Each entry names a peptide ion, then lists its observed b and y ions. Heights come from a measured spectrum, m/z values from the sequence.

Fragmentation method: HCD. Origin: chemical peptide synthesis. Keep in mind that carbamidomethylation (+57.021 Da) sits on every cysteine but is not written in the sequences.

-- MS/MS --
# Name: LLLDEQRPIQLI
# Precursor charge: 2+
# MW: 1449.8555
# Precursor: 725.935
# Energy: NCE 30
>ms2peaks
mz:132.102 int:14 = y1
mz:227.175 int:100 = b2
mz:245.186 int:34 = y2
mz:340.259 int:12 = b3
mz:373.245 int:8 = y3
mz:434.748 int:7 = b7 2+
mz:455.286 int:12 = b4
mz:539.816 int:5 = b9 2+
mz:583.381 int:9 = y5
mz:603.846 int:36 = b10 2+
mz:739.482 int:15 = y6
mz:867.541 int:15 = y7
mz:868.489 int:29 = b7
mz:965.541 int:7 = b8
mz:996.584 int:22 = y8
mz:1078.625 int:22 = b9
mz:1111.611 int:57 = y9
mz:1206.684 int:37 = b10
mz:1224.695 int:70 = y10
mz:1337.779 int:7 = y11

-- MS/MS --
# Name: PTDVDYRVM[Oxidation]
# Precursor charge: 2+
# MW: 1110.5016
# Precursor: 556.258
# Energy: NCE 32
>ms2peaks
mz:166.053 int:100 = y1
mz:199.108 int:38 = b2
mz:265.122 int:16 = y2
mz:314.135 int:53 = b3
mz:413.203 int:7 = b4
mz:421.223 int:7 = y3
mz:424.201 int:3 = b7 2+
mz:528.230 int:14 = b5
mz:584.286 int:99 = y4
mz:699.313 int:65 = y5
mz:798.381 int:38 = y6
mz:847.394 int:9 = b7
mz:913.408 int:94 = y7
mz:1014.456 int:90 = y8

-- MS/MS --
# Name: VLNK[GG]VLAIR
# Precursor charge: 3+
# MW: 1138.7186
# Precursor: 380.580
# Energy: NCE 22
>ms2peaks
mz:175.119 int:7 = y1
mz:213.160 int:21 = b2
mz:236.666 int:9 = y4 2+
mz:285.174 int:12 = b4 2+
mz:288.203 int:15 = y2
mz:327.203 int:3 = b3
mz:334.708 int:5 = b5 2+
mz:359.240 int:73 = y3
mz:391.250 int:2 = b6 2+
mz:407.269 int:7 = y6 2+
mz:464.290 int:19 = y7 2+
mz:472.324 int:100 = y4
mz:520.832 int:12 = y8 2+
mz:569.341 int:20 = b4
mz:571.393 int:20 = y5
mz:668.409 int:23 = b5
mz:813.531 int:3 = y6

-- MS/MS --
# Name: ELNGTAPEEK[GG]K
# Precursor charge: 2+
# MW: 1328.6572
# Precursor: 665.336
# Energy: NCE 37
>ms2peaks
mz:147.113 int:4 = y1
mz:243.134 int:8 = b2
mz:357.177 int:1 = b3
mz:372.698 int:9 = y5 2+
mz:389.251 int:33 = y2
mz:518.293 int:16 = y3
mz:647.336 int:8 = y4
mz:744.389 int:100 = y5
mz:815.426 int:31 = y6
mz:916.473 int:9 = y7
mz:973.495 int:16 = y8
mz:1087.538 int:10 = y9

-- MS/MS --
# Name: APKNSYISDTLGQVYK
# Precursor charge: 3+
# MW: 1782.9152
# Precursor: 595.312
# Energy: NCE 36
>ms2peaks
mz:147.113 int:42 = y1
mz:169.097 int:7 = b2
mz:310.176 int:54 = y2
mz:409.245 int:31 = y3
mz:498.267 int:21 = b5
mz:539.264 int:6 = b10 2+
mz:562.303 int:7 = y10 2+
mz:594.325 int:100 = y5
mz:661.330 int:74 = b6
mz:707.409 int:42 = y6
mz:774.414 int:19 = b7
mz:808.456 int:21 = y7
mz:923.483 int:26 = y8
mz:1010.515 int:42 = y9
mz:1077.521 int:7 = b10

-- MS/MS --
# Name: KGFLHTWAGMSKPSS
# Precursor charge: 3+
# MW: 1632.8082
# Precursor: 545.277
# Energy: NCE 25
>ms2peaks
mz:106.050 int:7 = y1
mz:193.082 int:5 = y2
mz:290.135 int:53 = y3
mz:292.171 int:11 = b5 2+
mz:318.655 int:5 = y6 2+
mz:342.695 int:29 = b6 2+
mz:418.230 int:10 = y4
mz:435.735 int:56 = b7 2+
mz:446.276 int:7 = b4
mz:471.253 int:97 = b8 2+
mz:475.724 int:14 = y9 2+
mz:499.764 int:20 = b9 2+
mz:505.262 int:27 = y5
mz:526.247 int:16 = y10 2+
mz:565.284 int:18 = b10 2+
mz:583.335 int:34 = b5
mz:594.777 int:10 = y11 2+
mz:608.800 int:9 = b11 2+
mz:636.302 int:15 = y6
mz:672.848 int:16 = b12 2+
mz:684.383 int:27 = b6
mz:693.324 int:100 = y7
mz:753.364 int:67 = y14 2+
mz:764.361 int:83 = y8
mz:941.499 int:4 = b8
mz:950.440 int:20 = y9
mz:998.521 int:5 = b9

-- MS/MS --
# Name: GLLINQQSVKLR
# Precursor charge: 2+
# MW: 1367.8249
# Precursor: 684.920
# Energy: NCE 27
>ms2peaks
mz:175.119 int:15 = y1
mz:284.197 int:90 = b3
mz:288.203 int:15 = y2
mz:397.281 int:10 = b4
mz:416.298 int:25 = y3
mz:486.783 int:25 = y8 2+
mz:543.325 int:45 = y9 2+
mz:599.867 int:60 = y10 2+
mz:602.398 int:20 = y5
mz:730.457 int:25 = y6
mz:858.516 int:30 = y7
mz:972.559 int:100 = y8
mz:1085.643 int:35 = y9
mz:1198.727 int:10 = y10

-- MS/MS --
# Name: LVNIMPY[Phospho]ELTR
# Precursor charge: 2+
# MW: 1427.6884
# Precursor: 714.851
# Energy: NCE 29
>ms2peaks
mz:175.119 int:7 = y1
mz:213.160 int:13 = b2
mz:327.203 int:39 = b3
mz:429.691 int:4 = y6 2+
mz:440.287 int:13 = b4
mz:495.212 int:7 = y7 2+
mz:571.327 int:3 = b5
mz:858.376 int:100 = y6
mz:989.416 int:59 = y7
mz:1102.500 int:9 = y8
mz:1216.543 int:14 = y9

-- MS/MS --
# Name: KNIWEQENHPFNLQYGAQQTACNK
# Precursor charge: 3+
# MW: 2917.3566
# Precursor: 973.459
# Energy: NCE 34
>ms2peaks
mz:147.113 int:33 = y1
mz:243.145 int:72 = b2
mz:261.156 int:72 = y2
mz:356.229 int:42 = b3
mz:421.186 int:86 = y3
mz:492.223 int:97 = y4
mz:593.271 int:75 = y5
mz:721.330 int:22 = y6
mz:769.363 int:33 = b12 2+
mz:825.905 int:33 = b13 2+
mz:849.388 int:28 = y7
mz:889.934 int:36 = b14 2+
mz:920.425 int:28 = y8
mz:977.447 int:100 = y9
mz:1042.495 int:19 = b8
mz:1124.514 int:28 = y19 2+
mz:1140.510 int:69 = y10
mz:1163.554 int:25 = b19 2+
mz:1179.554 int:53 = b9
mz:1268.569 int:31 = y11
mz:1381.653 int:28 = y12
mz:1423.675 int:28 = b11
mz:1739.817 int:19 = y15